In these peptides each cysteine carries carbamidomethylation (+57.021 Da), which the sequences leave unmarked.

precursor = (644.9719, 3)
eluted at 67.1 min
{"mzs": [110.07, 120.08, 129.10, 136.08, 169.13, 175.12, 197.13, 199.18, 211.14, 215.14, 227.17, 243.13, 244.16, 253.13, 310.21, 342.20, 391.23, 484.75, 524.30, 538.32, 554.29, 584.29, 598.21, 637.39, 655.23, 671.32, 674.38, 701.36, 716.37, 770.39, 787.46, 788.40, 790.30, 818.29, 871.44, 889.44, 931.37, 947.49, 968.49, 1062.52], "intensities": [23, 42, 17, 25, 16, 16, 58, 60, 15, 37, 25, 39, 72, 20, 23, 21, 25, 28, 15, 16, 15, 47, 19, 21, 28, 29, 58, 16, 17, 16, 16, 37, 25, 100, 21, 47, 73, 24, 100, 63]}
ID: DDTHEGYIITSFYFPK
Assignment confidence: high, 99%
Modified residues: none
Formula: C91H125N19O28
Calculated mass: 1931.8941 Da
Precursor error: -0.1 ppm
Intensity explained: 57%
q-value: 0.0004
Source protein: Alanine--glyoxylate aminotransferase (LOC116301113, A0A6P8IH56)
Position in protein: 341-356
Precursor neutral mass: 1931.894 Da
Stretches of unproven order: D1-E5, P15-K16
Identified fragments: 244.16 (y2); 391.23 (y3); 554.29 (y4); 701.36 (y5); 788.40 (y6); 889.44 (y7); 598.21 (b5); 655.23 (b6); 818.29 (b7); 931.37 (b8); 129.10 (y1-H2O); 770.39 (y6-H2O); 871.44 (y7-H2O); 790.30 (a7); 197.13 (int IT-H2O); 199.18 (int II-CO); 215.14 (int IT); 227.17 (int II); 110.07 (Imm-H); 120.08 (Imm-F); 136.08 (Imm-Y)

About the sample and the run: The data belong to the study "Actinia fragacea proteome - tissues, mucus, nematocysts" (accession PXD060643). Sample: Actinia fragacea. Sample conditions: extract: SDT buffer protein extract, trypsin digest. The protease used was trypsin. Instrument for these spectra: Q Exactive HF.